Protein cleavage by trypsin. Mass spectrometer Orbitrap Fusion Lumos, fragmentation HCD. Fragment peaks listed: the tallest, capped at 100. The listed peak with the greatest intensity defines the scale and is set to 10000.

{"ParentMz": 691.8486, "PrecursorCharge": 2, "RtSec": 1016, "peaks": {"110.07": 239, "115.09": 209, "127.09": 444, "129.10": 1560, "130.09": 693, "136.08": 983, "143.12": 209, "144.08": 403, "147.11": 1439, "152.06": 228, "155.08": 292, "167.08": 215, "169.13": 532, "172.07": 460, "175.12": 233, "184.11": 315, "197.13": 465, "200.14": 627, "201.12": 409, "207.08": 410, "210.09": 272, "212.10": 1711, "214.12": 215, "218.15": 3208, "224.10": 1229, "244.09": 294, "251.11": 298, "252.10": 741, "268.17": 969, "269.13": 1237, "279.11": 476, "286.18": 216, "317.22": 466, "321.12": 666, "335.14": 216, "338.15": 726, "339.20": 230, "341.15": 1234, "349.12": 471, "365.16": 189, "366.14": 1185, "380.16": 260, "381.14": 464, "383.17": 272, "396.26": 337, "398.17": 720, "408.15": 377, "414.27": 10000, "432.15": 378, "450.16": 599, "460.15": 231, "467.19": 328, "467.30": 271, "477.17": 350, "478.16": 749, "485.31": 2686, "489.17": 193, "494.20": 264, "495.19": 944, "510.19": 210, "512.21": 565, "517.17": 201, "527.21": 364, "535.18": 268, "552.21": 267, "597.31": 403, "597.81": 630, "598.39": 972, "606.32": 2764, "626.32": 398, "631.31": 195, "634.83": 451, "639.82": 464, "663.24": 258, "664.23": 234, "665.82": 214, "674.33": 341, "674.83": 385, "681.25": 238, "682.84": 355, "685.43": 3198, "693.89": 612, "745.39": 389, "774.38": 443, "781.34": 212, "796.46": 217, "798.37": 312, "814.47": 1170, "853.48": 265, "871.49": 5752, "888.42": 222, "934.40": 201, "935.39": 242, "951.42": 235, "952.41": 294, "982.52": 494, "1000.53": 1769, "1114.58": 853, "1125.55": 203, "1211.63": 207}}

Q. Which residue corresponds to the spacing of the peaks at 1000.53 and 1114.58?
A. The distance between the peaks is 114.05, which fits the residue mass of asparagine (N), 114.04.

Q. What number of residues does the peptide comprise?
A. It has 14 residues.

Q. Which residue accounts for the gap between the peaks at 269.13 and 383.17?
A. Observed difference: 114.04. Matching residue: asparagine (N). Residue mass: 114.04.

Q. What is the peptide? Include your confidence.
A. NGPNEGESLAPVAK
Conf.: secure

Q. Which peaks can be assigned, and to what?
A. y1 at 147.11, y2 at 218.15, y3 at 317.22, y4 at 414.27, y5 at 485.31, y6 at 598.39, y7 at 685.43, y8 at 814.47, y9 at 871.49, y10 at 1000.53, y11 at 1114.58, y12 at 1211.63, y12^2 at 606.32, y13^2 at 634.83, b2 at 172.07, b3 at 269.13, b4 at 383.17, b5 at 512.21, y1-18 at 129.10, y1-17 at 130.09, y2-18 at 200.14, y2-17 at 201.12, y4-18 at 396.26, y8-18 at 796.46, y9-18 at 853.48, y10-18 at 982.52, y12-18^2 at 597.31, y12-17^2 at 597.81, y13-17^2 at 626.32, b3-18 at 251.11, b3-17 at 252.10, b4-18 at 365.16, b4-17 at 366.14, b5-18 at 494.20, b5-17 at 495.19, b6-17 at 552.21, b7-17 at 681.25, b10-18 at 951.42, b10-17 at 952.41, a2 at 144.08, parent-18^2 at 682.84, int. GP-28 at 127.09, int. GP at 155.08, int. PV-28 at 169.13, int. PN-28 at 184.11, int. PV at 197.13, int. PN at 212.10, int. NE at 244.09, int. APV at 268.17, int. APVA at 339.20, int. PNE at 341.15, int. GPNE at 398.17, int. PNEGE at 527.21

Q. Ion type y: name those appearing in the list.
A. y1, y2, y3, y4, y5, y6, y7, y8, y9, y10, y11, y12 and y13.

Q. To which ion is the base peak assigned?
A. The annotation at m/z 414.27 is y4, which stands for the last 4 residues (PVAK), charge 1+.

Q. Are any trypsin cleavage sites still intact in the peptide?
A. No missed cleavages.